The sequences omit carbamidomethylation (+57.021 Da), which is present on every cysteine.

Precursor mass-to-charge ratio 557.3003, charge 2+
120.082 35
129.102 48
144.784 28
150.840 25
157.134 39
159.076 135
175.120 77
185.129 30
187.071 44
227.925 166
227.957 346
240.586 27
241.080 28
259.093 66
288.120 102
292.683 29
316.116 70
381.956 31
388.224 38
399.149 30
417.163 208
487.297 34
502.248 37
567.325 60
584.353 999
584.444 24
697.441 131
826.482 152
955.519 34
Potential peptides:
1) ASEELPALGAR 65%
2) ASELEPALGAR 10%
Assignments (first sequence): 175.120 -> y1 | 487.297 -> y5 | 584.353 -> y6 | 292.683 -> y6++ | 697.441 -> y7 | 826.482 -> y8 | 955.519 -> y9 | 159.076 -> b2 | 288.120 -> b3 | 417.163 -> b4 | 567.325 -> y6-NH3 | 399.149 -> b4-H2O | 157.134 -> internal-AL-CO | 185.129 -> internal-AL | 259.093 -> internal-EE

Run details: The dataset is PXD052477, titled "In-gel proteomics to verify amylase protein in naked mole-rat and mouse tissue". The study covers Mus musculus and Heterocephalus glaber. The sample: extract: in-gel tryptic digest. The protease here was trypsin. Instrument and fragmentation method: Orbitrap Exploris 480, HCD.